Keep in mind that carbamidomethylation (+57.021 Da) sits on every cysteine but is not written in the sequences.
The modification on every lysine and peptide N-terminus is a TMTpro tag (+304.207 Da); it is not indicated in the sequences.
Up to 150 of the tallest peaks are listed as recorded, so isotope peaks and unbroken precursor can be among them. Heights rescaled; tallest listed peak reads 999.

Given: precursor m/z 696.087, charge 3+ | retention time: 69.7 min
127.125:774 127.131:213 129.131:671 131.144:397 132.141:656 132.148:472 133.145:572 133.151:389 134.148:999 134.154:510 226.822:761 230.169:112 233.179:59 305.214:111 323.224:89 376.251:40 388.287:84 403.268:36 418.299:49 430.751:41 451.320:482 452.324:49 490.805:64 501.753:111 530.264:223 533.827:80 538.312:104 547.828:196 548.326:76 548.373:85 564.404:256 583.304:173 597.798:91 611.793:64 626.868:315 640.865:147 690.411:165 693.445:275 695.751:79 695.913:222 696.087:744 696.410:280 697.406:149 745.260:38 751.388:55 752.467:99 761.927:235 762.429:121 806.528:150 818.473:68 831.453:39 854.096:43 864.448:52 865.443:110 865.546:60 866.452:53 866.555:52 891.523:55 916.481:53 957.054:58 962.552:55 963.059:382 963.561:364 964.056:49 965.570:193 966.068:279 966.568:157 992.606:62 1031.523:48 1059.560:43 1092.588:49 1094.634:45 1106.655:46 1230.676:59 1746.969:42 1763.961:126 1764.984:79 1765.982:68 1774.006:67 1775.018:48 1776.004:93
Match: KENNWLEIK
Certainty: 0.99
Could also be: -
Modified residues: only the fixed ones | Theoretical neutral mass: 2085.2404 Da | Cleavages seen: 6 of 8 | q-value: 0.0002 | Observed mass: 2085.239 Da | Residues the ladder does not order: K1-N3
Fragment ions: 127.13 [reporter], 127.13 [reporter], 129.13 [reporter], 131.14 [reporter], 132.14 [reporter], 132.15 [reporter], 133.15 [reporter], 133.15 [reporter], 134.15 [reporter], 134.15 [reporter], 305.21 [tag ion], 451.32 [y1], 452.32 [y1 M+1], 490.81 [b3++], 547.83 [b4++], 548.33 [b4++ M+1], 564.40 [y2], 640.87 [b5++], 690.41 [prec-NH3+++], 693.45 [y3], 696.09 [prec+++], 761.93 [b7++], 762.43 [b7++ M+1], 806.53 [y4], 818.47 [b8++], 992.61 [y5], 1094.63 [b4], 1106.66 [y6]

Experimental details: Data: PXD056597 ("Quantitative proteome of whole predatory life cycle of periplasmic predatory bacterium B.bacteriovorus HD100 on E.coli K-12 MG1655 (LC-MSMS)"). The sample is from Bdellovibrio bacteriovorus HD100. Sample conditions: strain: HD100 and K-12 MG1655; material: cell pellet; genotype: wild type; medium: Ca/HEPES buffer. Digest: trypsin. Analysis was carried out on Orbitrap Fusion Lumos.